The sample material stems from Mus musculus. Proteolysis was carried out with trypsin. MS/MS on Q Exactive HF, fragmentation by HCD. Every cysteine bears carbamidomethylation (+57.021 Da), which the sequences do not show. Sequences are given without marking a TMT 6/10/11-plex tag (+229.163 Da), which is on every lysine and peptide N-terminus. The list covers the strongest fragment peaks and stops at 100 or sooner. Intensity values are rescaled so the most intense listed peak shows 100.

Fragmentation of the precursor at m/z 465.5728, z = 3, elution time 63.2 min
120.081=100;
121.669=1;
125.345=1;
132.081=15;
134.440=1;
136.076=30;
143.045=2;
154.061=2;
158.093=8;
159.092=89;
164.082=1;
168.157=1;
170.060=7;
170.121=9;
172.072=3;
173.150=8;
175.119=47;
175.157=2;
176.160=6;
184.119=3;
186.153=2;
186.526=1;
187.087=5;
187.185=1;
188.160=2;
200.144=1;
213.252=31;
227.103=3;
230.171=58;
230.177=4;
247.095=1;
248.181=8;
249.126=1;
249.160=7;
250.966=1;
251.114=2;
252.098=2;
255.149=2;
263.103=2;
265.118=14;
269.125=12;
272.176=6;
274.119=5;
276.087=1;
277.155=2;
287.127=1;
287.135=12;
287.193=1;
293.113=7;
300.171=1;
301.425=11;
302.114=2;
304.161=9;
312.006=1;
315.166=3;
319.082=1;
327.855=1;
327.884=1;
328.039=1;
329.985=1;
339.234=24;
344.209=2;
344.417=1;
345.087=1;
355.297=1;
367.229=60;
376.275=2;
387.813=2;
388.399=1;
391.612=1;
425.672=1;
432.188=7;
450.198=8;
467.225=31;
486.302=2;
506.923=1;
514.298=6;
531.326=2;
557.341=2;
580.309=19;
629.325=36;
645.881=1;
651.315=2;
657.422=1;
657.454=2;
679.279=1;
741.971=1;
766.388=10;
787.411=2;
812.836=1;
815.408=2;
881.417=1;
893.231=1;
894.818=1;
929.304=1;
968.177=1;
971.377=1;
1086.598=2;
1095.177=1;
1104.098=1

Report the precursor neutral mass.
1393.697 Da, the result of (m/z minus 1.00728) times 3.

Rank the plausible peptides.
HFDWLYER 0.99

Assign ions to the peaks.
175.119 y1, 304.161 y2, 467.225 y3, 580.309 y4, 766.388 y5, 881.417 y6, 367.229 b1, 184.119 b1^2, 514.298 b2, 629.325 b3, 315.166 b3^2, 815.408 b4, 158.093 y1-NH3, 287.135 y2-NH3, 450.198 y3-NH3, 339.234 a1, 486.302 a2, 787.411 a4, 249.160 internal LY-CO, 263.103 internal FD, 265.118 internal YE-CO, 272.176 internal WL-CO, 274.119 internal DW-CO, 277.155 internal LY, 293.113 internal YE, 300.171 internal WL, 302.114 internal DW, 120.081 Imm-F, 136.076 Imm-Y, 159.092 Imm-W, 230.171 tag ion